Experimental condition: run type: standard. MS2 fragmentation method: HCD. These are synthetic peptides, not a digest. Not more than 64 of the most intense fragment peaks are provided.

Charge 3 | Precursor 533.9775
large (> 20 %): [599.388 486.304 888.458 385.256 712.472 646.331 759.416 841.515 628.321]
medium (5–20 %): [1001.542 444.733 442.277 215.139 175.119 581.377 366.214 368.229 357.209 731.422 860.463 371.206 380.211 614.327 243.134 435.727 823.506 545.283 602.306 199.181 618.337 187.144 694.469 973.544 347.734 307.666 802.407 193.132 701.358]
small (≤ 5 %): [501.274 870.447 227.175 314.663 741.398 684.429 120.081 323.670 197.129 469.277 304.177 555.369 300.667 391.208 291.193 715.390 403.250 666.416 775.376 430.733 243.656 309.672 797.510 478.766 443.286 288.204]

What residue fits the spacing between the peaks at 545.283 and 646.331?
Here the gap is 101.048, a match for threonine (T) with its residue mass of 101.048.

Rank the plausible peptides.
FRSPGTLEILTPLR
Estimated confidence: 99%

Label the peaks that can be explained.
y1 at 175.12, y2 at 288.20, y3 at 385.26, y3++ at 193.13, y4 at 486.30, y4++ at 243.66, y5 at 599.39, y6 at 712.47, y7 at 841.52, b2 at 304.18, b3 at 391.21, b5 at 545.28, b6 at 646.33, b6++ at 323.67, b7 at 759.42, b7++ at 380.21, b8 at 888.46, b8++ at 444.73, b9 at 1001.54, b9++ at 501.27, y3-NH3 at 368.23, y4-NH3 at 469.28, y5-H2O at 581.38, y5-H2O++ at 291.19, y6-H2O++ at 347.73, y7-H2O at 823.51, b6-H2O at 628.32, b6-H2O++ at 314.66, b7-H2O at 741.40, b7-H2O++ at 371.21, b8-H2O at 870.45, b8-H2O++ at 435.73, a6 at 618.34, a7 at 731.42, a8 at 860.46, a9 at 973.54, internal-TL-CO at 187.14, internal-TL-H2O at 197.13, internal-IL-CO at 199.18, internal-TL at 215.14, internal-IL at 227.18, internal-LE at 243.13, imm. F at 120.08
Another precursor seems to contribute: KLDLLTITSPDNLR, 3+, precursor 533.64. Ions: y5 at 614.33, b6 at 684.43, y6 at 701.36, b7 at 797.51, y7 at 802.41